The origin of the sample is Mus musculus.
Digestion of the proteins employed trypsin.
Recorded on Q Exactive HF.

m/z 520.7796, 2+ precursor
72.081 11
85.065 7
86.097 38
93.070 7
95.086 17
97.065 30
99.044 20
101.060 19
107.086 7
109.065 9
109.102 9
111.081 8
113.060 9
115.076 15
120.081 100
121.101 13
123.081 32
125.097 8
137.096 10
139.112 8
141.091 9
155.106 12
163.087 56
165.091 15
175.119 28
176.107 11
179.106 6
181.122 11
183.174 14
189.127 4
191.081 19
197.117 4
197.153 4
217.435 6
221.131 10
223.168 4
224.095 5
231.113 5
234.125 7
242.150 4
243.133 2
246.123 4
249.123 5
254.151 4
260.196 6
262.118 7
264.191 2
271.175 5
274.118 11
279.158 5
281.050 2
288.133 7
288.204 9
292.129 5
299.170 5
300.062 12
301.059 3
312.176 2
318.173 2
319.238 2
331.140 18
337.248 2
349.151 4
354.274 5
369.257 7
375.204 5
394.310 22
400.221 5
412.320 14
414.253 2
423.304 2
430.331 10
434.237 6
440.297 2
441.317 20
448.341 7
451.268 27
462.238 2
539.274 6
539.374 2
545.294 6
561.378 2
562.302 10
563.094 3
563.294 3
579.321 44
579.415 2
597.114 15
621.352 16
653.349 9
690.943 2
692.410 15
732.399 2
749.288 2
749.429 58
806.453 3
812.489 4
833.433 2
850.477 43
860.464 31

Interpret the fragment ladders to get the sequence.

Neutral precursor mass: 1039.545 Da, from m/z 520.7796 at charge 2+.

y-ion series, C-terminus onward, starting at 19.018 (water plus a proton):
y1 175.119: +156.101 = R
y2 288.204: +113.085 = L/I
y3 451.268: +163.064 = Y
y4 579.321: +128.053 = Q
y5 692.410: +113.089 = L/I
y6 749.429: +57.019 = G
y7 850.477: +101.048 = T
Difference between MH+ and the last y ion: 190.07 = F with the terminal +43.01

The b-ion series, read from the N-terminus, with a start of 1.007 (one proton):
b1 191.081: +190.074 = F with the terminal +43.01
b2 292.129: +101.048 = T
b3 349.151: +57.022 = G
b4 462.238: +113.087 = L/I

The matched sequence, (carb)-FTGLQYLR, has a theoretical mass of 1039.545 Da. The masses do not tell L from I, so that choice is not read from the ladders.

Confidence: probable
Interpreted peaks:
175.119 y1+
288.204 y2+
451.268 y3+
579.321 y4+
692.410 y5+
749.429 y6+
850.477 y7+
191.081 b1+
292.129 b2+
349.151 b3+
462.238 b4+
271.175 y2-NH3+
434.237 y3-NH3+
562.302 y4-NH3+
732.399 y6-NH3+
274.118 b2-H2O+
331.140 b3-H2O+
163.087 a1+
242.150 int LQ
299.170 int GLQ
400.221 int TGLQ
86.097 imm(L/I)
120.081 imm(F)